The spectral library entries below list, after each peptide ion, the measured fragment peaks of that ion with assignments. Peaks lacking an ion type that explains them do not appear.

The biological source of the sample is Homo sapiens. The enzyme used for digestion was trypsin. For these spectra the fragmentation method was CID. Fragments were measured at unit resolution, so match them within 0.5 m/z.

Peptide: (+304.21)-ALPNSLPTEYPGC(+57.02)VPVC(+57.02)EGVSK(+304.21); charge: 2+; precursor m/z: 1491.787
489.4	30	b2
538.5	9	y2
694.5	6	y4
787.6	15	b5
788.5	9	b5 13C
823.7	9	y5
872.6	7	a6
882.7	18	b6-H2O
900.6	67	b6
901.7	31	b6 13C
983.6	18	y6
984.8	11	y6 13C
1179.8	95	y8
1180.7	62	y8 13C
1210.7	8	b9-NH3
1227.8	23	b9
1278.8	11	y9
1279.9	9	y9 13C
1390.9	70	b10
1392.0	72	b10 13C
1593.0	100	y12
1594.0	93	y12 13C
1705.1	6	b13
1756.0	20	y13
1804.1	21	b14
Match probability: 0.99

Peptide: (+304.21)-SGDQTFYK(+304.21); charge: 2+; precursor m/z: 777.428
392.3	12	b1
449.4	7	b2
451.5	44	y1
564.5	100	b3
565.3	10	b3 13C
614.6	45	y2
692.6	21	b4
761.6	35	y3
762.5	5	y3 13C
768.7	46	precursor-H2O²⁺
793.6	15	b5
862.7	21	y4
912.7	6	a6
922.8	10	b6-H2O
940.7	27	b6
941.6	5	b6 13C
972.7	12	y5-H2O
973.7	37	y5-NH3
990.8	66	y5
991.9	4	y5 13C
1075.8	6	a7
1085.8	7	b7-H2O
1087.9	5	y6-H2O
1103.8	33	b7
1104.8	4	b7 13C
1105.9	5	y6
1162.9	16	y7
Match probability: 0.99

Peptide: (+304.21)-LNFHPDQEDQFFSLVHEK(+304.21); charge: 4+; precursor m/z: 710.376
359.4	24	y3²⁺
408.9	22	b4²⁺ or y4²⁺
451.4	50	y1
452.3	6	y1 13C
509.1	8	y6²⁺
515.0	22	b6²⁺
532.4	12	b2
579.0	13	b7²⁺
580.4	57	y2
581.5	15	y2 13C
643.5	10	b8²⁺
651.3	7	a3
655.8	6	y8²⁺
675.4	100	y14³⁺
679.5	39	b3
680.5	12	b3 13C
717.5	20	y3
765.2	34	b10²⁺
777.7	11	y10²⁺
796.9	36	b17³⁺
816.6	50	y4
817.7	19	y4 13C
838.7	24	b11²⁺
842.1	9	y11²⁺
906.2	15	y12²⁺
912.2	13	b12²⁺
955.7	18	b13²⁺
963.9	10	y13²⁺
1012.4	91	y14²⁺ or b14²⁺
1061.8	21	b15²⁺
Match probability: 0.99

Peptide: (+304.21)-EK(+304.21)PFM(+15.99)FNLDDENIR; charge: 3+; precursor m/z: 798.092
531.4	100	y4
532.3	33	y4 13C
556.1	50	b4²⁺
646.3	79	y5
647.4	31	y5 13C
874.3	83	y7
1109.7	44	b13²⁺
Match probability: 0.99

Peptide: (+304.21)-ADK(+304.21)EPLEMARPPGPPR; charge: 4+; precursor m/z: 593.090
426.1	16	y4
490.0	80	y9²⁺
523.4	13	y5
527.0	82	b4²⁺
584.2	100	b10³⁺
620.4	43	y6
621.4	13	y6 13C
627.3	50	y14³⁺
632.2	32	b6²⁺
659.6	71	y12²⁺
665.7	33	y15³⁺
667.9	39	b13³⁺
696.5	37	b7²⁺
Match probability: 0.99